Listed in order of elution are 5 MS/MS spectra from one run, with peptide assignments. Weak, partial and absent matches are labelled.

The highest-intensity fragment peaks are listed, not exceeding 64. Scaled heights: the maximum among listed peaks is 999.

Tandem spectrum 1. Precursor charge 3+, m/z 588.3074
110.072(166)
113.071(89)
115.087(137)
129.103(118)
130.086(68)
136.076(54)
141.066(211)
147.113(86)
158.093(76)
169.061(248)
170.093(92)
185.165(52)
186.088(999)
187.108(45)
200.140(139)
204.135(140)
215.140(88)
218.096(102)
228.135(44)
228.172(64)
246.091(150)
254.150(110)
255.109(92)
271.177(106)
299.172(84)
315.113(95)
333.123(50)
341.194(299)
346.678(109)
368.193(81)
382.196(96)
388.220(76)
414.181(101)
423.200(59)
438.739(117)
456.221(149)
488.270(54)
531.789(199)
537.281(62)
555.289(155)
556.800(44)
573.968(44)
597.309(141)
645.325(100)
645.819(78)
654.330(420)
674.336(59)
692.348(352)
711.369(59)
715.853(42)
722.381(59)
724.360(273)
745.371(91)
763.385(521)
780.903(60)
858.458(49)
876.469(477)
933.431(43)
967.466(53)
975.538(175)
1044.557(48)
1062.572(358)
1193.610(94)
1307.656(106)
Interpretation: ANIR(cit)NMSVIAHVDHGK - firm
Error: +3.4 ppm
Taxon: Homo sapiens
Observed mass: 1761.900 Da
Residues the ladder does not order: A1-N2
Peak annotations: [(110.072, "immonium H"), (129.103, "y1-H2O"), (130.086, "y1-NH3"), (147.113, "y1"), (158.093, "a2"), (169.061, "b2-NH3"), (186.088, "b2"), (187.108, "y2-NH3"), (200.140, "int NI-CO"), (204.135, "y2"), (218.096, "int NM-CO"), (228.135, "int NI"), (246.091, "int NM"), (271.177, "a3"), (299.172, "b3"), (315.113, "int NMS-H2O"), (333.123, "int NMS"), (341.194, "y3"), (346.678, "y6^2+"), (382.196, "y7^2+"), (423.200, "int AHVD"), (438.739, "y8^2+"), (456.221, "y4"), (488.270, "y9^2+"), (531.789, "y10^2+"), (537.281, "y5-H2O"), (555.289, "y5"), (597.309, "y11^2+"), (645.325, "y12-H2O^2+"), (645.819, "y12-NH3^2+"), (654.330, "y12^2+"), (674.336, "y6-H2O"), (692.348, "y6"), (724.360, "y13-NH3^2+"), (745.371, "y7-H2O"), (763.385, "y7"), (780.903, "y14-NH3^2+"), (858.458, "y8-H2O"), (876.469, "y8"), (975.538, "y9"), (1044.557, "y10-H2O"), (1062.572, "y10"), (1193.610, "y11"), (1307.656, "y12")]

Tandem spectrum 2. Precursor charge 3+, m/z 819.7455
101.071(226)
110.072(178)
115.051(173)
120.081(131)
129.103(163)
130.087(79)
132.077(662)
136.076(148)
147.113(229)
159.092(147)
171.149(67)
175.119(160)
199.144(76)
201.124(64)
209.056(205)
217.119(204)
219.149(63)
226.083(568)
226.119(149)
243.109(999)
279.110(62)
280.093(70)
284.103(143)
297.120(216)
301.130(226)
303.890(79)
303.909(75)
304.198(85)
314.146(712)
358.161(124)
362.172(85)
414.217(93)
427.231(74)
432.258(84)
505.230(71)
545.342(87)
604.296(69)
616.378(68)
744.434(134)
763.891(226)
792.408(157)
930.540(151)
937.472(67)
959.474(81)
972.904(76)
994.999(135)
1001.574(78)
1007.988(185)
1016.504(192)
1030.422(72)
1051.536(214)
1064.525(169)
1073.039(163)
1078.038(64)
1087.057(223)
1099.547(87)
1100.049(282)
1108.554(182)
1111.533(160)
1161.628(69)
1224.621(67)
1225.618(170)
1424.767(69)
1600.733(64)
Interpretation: NQALNTDNYGHDLASVQALQ(deam)RK - fair; alternatively NQALNTDNYGHDLASVQALQR(cit)K - speculative
Taxon: Homo sapiens
Observed mass: 2456.215 Da
Peak annotations, assuming the first: [(101.071, "immonium Q"), (110.072, "immonium H"), (129.103, "y1-H2O"), (130.087, "y1-NH3"), (136.076, "immonium Y"), (147.113, "y1"), (226.083, "b2-NH3"), (243.109, "b2"), (297.120, "b3-NH3"), (314.146, "b3"), (427.231, "b4"), (432.258, "y3"), (545.342, "y4"), (616.378, "y5"), (744.434, "y6"), (930.540, "y8"), (1001.574, "y9"), (1099.547, "y20-NH3^2+")]

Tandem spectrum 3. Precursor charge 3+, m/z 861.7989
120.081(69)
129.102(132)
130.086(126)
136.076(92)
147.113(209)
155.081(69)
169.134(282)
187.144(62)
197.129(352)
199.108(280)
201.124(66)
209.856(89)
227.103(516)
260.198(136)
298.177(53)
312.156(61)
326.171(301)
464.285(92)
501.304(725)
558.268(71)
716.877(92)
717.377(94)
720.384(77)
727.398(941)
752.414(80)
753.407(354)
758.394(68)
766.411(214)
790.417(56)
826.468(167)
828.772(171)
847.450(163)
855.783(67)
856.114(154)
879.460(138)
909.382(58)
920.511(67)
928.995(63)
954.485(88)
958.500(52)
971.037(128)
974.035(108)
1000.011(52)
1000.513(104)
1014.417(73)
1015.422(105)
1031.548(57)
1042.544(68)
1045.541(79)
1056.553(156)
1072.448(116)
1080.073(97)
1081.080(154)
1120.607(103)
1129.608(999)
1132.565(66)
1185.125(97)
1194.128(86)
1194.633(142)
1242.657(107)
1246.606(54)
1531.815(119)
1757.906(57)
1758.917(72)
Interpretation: VPEPGYTKVPEPGSIKVPDQ(deam)GFIK - good
Error: +4.5 ppm
Taxon: Homo sapiens
Observed mass: 2582.375 Da
Residues the ladder does not order: G5-Y6, K8-Q20, G21-F22
Peak annotations: [(120.081, "immonium F"), (129.102, "y1-H2O"), (130.086, "y1-NH3"), (136.076, "immonium Y"), (147.113, "y1"), (155.081, "int PG"), (169.134, "a2"), (197.129, "b2"), (199.108, "int PE-CO"), (201.124, "int SI"), (227.103, "int PE"), (260.198, "y2"), (298.177, "a3"), (312.156, "int VPD"), (326.171, "b3"), (464.285, "y4"), (753.407, "y21^3+"), (828.772, "y23^3+"), (855.783, "precursor-H2O^3+"), (856.114, "precursor-NH3^3+"), (920.511, "y17^2+"), (954.485, "b9-NH3"), (971.037, "y18^2+"), (1081.080, "y20^2+"), (1120.607, "y21-H2O^2+"), (1129.608, "y21^2+"), (1185.125, "y22-H2O^2+"), (1194.128, "y22^2+"), (1194.633, "y22^2+ M+1"), (1242.657, "y23^2+")]

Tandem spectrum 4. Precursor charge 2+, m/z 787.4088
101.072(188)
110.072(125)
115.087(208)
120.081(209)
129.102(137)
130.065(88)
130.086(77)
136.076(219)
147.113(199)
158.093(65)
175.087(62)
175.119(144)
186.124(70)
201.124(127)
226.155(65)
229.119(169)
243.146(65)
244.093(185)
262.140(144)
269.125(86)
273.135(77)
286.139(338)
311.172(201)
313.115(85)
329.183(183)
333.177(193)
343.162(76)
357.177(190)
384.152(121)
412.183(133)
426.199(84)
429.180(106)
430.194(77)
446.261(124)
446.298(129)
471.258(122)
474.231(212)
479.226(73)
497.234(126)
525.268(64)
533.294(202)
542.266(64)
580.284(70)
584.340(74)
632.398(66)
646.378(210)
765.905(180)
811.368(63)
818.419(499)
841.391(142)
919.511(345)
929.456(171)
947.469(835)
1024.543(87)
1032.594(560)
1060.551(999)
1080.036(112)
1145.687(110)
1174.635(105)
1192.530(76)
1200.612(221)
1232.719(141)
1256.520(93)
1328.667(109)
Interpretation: LDGVQLEGDLSLADK selected as M+1 - good
Taxon: Homo sapiens
Observed mass: 1572.803 Da (M+1 peak)
Residues the ladder does not order: L1-D2, V4-Q5, G8-D9
Peak annotations: [(101.072, "immonium Q"), (129.102, "y1-H2O"), (130.086, "y1-NH3"), (147.113, "y1"), (201.124, "a2"), (229.119, "b2"), (262.140, "y2"), (286.139, "b3"), (333.177, "y3"), (446.261, "y4"), (533.294, "y5"), (646.378, "y6"), (818.419, "y8"), (929.456, "y9-H2O"), (947.469, "y9"), (1060.551, "y10")]

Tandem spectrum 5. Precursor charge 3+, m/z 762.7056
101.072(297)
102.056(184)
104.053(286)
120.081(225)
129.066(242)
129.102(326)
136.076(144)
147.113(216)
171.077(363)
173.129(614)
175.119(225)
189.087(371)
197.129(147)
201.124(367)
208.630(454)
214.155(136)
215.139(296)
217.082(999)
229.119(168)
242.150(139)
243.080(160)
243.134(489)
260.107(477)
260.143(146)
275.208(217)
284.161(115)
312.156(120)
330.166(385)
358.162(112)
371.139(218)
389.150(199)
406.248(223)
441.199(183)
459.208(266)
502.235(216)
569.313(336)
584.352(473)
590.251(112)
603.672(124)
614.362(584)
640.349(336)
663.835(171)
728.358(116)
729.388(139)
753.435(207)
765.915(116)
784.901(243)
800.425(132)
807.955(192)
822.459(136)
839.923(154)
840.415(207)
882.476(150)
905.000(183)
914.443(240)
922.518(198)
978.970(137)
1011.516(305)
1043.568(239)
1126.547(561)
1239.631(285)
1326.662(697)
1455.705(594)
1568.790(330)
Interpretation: TDLEMQIESLN(deam)EELAYMKK - firm
Error: +6.2 ppm
Observed mass: 2285.095 Da
Residues the ladder does not order: T1-D2
Peak annotations: [(101.072, "immonium Q"), (102.056, "immonium E"), (104.053, "immonium M"), (129.102, "y1-H2O"), (136.076, "immonium Y"), (147.113, "y1"), (173.129, "int SL-CO"), (189.087, "a2"), (201.124, "int SL"), (214.155, "int QI-CO"), (215.139, "int LE-CO"), (217.082, "b2"), (229.119, "int DL"), (242.150, "int QI"), (243.134, "int LE"), (260.107, "int MQ"), (260.143, "int MK"), (275.208, "y2"), (312.156, "b3-H2O"), (330.166, "b3"), (358.162, "int DLE"), (371.139, "int EMQ-H2O"), (389.150, "int EMQ"), (406.248, "y3"), (441.199, "b4-H2O"), (459.208, "b4"), (502.235, "int LEMQ"), (569.313, "y4"), (590.251, "b5"), (640.349, "y5"), (663.835, "y11^2+"), (728.358, "y12^2+"), (753.435, "y6"), (784.901, "y13^2+"), (839.923, "y14-H2O^2+"), (840.415, "y14-NH3^2+"), (882.476, "y7"), (914.443, "y15^2+"), (978.970, "y16^2+"), (1011.516, "y8"), (1126.547, "y9"), (1239.631, "y10"), (1326.662, "y11"), (1455.705, "y12"), (1568.790, "y13")]

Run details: The material is from Homo sapiens. Recorded for this sample: material: stimulated saliva; extract: LysC and trypsin digest; method: nano-LC C18 reversed phase, Q Exactive HF, top12 DDA HCD. Protein digestion was performed with trypsin. Fragmentation | HCD.